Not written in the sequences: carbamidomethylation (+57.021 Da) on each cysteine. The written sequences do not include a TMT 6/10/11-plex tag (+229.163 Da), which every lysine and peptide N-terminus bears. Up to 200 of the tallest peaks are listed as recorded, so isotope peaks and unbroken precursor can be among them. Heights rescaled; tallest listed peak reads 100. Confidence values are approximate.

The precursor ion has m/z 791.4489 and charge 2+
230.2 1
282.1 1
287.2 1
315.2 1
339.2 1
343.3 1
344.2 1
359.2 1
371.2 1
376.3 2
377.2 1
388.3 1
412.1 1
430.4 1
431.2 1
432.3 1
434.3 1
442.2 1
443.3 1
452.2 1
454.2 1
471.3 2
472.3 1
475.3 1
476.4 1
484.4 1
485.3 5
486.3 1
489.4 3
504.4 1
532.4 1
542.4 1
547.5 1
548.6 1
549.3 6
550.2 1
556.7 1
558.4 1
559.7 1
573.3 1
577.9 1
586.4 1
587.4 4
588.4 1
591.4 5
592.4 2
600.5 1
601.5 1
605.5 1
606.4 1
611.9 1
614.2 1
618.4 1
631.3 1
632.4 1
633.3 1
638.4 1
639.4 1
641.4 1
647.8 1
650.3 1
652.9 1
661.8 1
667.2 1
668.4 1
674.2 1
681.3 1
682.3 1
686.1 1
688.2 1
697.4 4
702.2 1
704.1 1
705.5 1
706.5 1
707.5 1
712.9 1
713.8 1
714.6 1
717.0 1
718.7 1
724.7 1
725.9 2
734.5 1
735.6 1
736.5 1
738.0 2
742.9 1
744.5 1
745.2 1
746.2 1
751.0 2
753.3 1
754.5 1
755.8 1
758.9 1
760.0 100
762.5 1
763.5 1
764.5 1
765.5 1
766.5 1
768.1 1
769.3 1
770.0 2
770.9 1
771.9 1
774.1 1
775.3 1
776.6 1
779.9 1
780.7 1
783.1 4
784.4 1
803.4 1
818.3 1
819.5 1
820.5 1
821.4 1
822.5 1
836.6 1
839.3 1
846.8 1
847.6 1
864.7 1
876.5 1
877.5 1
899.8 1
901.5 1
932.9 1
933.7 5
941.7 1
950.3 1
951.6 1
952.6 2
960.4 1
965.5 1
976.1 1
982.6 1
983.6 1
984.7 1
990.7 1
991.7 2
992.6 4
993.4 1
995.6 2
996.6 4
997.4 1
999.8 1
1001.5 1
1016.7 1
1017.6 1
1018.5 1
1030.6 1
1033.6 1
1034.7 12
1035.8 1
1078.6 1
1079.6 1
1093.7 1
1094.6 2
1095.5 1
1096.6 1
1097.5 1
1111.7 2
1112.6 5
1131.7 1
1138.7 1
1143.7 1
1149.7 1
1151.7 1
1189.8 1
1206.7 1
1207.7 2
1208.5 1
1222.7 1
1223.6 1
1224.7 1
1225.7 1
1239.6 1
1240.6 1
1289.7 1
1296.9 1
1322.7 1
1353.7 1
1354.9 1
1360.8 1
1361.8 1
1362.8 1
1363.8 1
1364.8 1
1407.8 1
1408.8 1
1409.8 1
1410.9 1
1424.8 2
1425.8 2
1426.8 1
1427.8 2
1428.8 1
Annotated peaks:
* 591.4 = y3 +SQK
* 1111.7 = y7
* 471.3 = b2 +LQ
* 592.4 = y3 M+1
Best match: LQEYIDSQK
Reliability: strong
Other possibilities: none
Intensity explained: 4%
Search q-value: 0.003
Species: Homo sapiens
Observed mass: 1580.883 Da
Stretches of unproven order: L1-Q2, E3-D6, S7-K9

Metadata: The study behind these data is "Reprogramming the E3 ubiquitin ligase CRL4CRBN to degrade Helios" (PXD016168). The sample derives from Homo sapiens. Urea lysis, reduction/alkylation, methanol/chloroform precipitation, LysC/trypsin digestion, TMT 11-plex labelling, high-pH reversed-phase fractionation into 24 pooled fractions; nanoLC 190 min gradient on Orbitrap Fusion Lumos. Sample conditions: run type: fraction series; strain: Jurkat; material: cells; health: T-cell acute lymphoblastic leukemia cell line; time: 4 hours; tmt channels: vehicle (DMSO) x3, ALV1 1 µM, ALV2 1 µM; fraction: 10. Proteins were digested with trypsin. The peptide ions were fragmented by CID; the mass spectrometer was Orbitrap Fusion Lumos. Fragment m/z values are accurate only to about 0.5.